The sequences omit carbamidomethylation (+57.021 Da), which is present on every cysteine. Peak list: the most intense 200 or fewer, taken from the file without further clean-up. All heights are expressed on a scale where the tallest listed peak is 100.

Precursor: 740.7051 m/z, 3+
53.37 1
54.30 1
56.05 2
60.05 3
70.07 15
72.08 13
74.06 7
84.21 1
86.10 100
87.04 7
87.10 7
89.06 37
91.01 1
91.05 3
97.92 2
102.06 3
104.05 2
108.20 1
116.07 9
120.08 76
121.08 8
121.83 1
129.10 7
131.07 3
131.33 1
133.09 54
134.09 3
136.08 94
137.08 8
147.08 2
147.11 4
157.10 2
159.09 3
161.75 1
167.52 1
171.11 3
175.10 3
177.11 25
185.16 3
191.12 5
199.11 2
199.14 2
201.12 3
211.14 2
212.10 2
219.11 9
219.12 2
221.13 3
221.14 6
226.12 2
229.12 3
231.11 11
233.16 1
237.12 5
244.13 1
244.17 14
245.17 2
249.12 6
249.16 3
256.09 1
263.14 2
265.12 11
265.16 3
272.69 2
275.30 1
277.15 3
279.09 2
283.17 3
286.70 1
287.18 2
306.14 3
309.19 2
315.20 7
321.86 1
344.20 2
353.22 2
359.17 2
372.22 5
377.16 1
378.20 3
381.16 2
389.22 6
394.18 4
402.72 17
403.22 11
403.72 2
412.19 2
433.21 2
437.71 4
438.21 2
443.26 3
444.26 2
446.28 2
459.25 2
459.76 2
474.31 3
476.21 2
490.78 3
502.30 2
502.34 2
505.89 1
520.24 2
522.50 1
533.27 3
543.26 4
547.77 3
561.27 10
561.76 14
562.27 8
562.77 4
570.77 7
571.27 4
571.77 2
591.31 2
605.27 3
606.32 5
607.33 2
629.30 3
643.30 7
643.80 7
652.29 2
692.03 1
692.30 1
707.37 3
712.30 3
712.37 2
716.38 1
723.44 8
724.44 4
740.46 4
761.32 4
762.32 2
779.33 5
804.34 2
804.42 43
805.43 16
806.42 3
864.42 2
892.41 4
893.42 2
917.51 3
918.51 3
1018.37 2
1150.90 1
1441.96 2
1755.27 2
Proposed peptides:
* RDAFDSSLFTYLPTYAGAPK: 99%
Modified residues: none
Formula: C103H150N24O31
Theoretical neutral mass: 2219.0899 Da
Precursor error: +1.6 ppm
Cleavages seen: 15 of 19
From protein: Phosphoribosylformylglycinamidine synthase (CNAG_04192, J9VWG3)
Protein positions: 651-670
Organism: Cryptococcus neoformans
Residues whose order the peaks leave open: R1-D5
Peak annotations: 60.05 S immonium | 70.07 P immonium | 74.06 y1++ | 86.10 L/I immonium | 87.10 L/I immonium isotope | 120.08 F immonium | 121.08 F immonium isotope | 129.10 y1-H2O | 136.08 Y immonium | 137.08 Y immonium isotope | 147.11 y1 | 171.11 int(PT-CO) | 191.12 int(AF-CO) | 199.11 int(PT) | 201.12 int(SL) | 211.14 int(LP) | 219.11 int(AF) | 221.13 int(FT-CO) | 226.12 int(GAP) | 231.11 int(FT-H2O) | 237.12 int(TY-CO) | 244.17 y2 | 245.17 y2 isotope | 249.12 int(FT) | 249.16 int(YL-CO) | 265.12 int(TY) | 277.15 int(YL) | 315.20 y3 | 372.22 y4 | 378.20 int(TYL) | 381.16 b7-H2O++ | 394.18 int(FTY-H2O) | 402.72 y8++ | 403.22 y8++ isotope | 403.72 y8++ 2nd isotope | 412.19 int(FTY) | 433.21 int(PTYA) | 437.71 b8-H2O++ | 438.21 b8-H2O++ isotope | 443.26 y5 | 444.26 y5 isotope | 459.25 y9++ | 520.24 b9++ | 561.27 int(PTYAGA) | 561.76 b10-H2O++ | 562.27 b10-H2O++ isotope | 562.77 b10-H2O++ 2nd isotope | 570.77 b10++ | 571.27 b10++ isotope | 571.77 b10++ 2nd isotope | 591.31 y11++ | 605.27 b5 | 606.32 y6 | 607.33 y6 isotope | 643.30 b11-H2O++ | 643.80 b11-H2O++ isotope | 652.29 b11++ | 692.30 b6 | 707.37 y7 | 761.32 b7-H2O | 762.32 b7-H2O isotope | 779.33 b7 | 804.42 y8 | 805.43 y8 isotope | 864.42 a8 | 892.41 b8 | 893.42 b8 isotope | 917.51 y9 | 918.51 y9 isotope

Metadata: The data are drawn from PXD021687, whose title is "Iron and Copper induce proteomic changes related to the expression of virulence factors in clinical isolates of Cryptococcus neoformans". The sample was obtained from Cryptococcus neoformans VNI. Sample conditions: strain: clinical isolate 2807 (VNI); material: cytoplasmic protein extract of yeast cells; medium: minimal medium. The digesting enzyme was trypsin. Analysis was carried out on Q Exactive HF.